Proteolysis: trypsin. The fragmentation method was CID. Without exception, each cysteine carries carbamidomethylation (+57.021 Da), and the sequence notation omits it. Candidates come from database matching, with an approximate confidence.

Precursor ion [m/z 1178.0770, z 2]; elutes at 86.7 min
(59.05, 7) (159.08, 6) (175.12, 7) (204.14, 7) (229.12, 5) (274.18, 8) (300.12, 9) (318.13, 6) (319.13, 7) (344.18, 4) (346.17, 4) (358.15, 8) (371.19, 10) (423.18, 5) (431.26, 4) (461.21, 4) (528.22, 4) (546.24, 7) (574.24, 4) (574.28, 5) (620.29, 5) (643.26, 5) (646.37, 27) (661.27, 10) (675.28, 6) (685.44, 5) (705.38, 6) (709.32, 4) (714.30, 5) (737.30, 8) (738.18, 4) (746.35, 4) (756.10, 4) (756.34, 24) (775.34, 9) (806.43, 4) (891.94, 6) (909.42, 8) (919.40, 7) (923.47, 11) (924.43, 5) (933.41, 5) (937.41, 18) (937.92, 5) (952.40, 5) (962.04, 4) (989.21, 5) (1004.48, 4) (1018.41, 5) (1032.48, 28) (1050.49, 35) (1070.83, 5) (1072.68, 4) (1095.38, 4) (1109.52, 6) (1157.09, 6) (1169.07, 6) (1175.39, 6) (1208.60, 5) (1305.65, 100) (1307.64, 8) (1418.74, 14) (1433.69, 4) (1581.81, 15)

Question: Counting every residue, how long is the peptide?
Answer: It contains 21 residues.

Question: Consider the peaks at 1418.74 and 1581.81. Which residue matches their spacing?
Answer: Measured gap 163.07 versus residue mass 163.06: a match to tyrosine (Y).

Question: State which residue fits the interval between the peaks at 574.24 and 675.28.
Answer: The distance between the peaks is 101.04, which fits the residue mass of threonine (T), 101.05.

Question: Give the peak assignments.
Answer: 175.12 [y1]; 274.18 [y2]; 646.37 [y5]; 923.47 [y8]; 1109.52 [y10]; 1208.60 [y11]; 1305.65 [y12]; 1418.74 [y13]; 1581.81 [y14]; 229.12 [b2]; 358.15 [b3]; 574.24 [b5]; 675.28 [b6]; 937.41 [b8]; 1050.49 [b9]; 756.34 [b7-H2O]; 919.40 [b8-H2O]; 1032.48 [b9-H2O]; 546.24 [a5]; 1169.07 [precursor-H2O++]; 300.12 [internal TDT-H2O]; 318.13 [internal TDT]

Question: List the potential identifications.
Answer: LDETDTVYIPVGEGGYPQFVR, probability 99%

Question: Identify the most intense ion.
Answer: The peak at m/z 1305.65 belongs to y12, i.e. the last 12 residues (PVGEGGYPQFVR), charge 1+.

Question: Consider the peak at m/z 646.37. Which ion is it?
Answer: Ion y5 is the peak at m/z 646.37: the last 5 residues (PQFVR), charge 1+.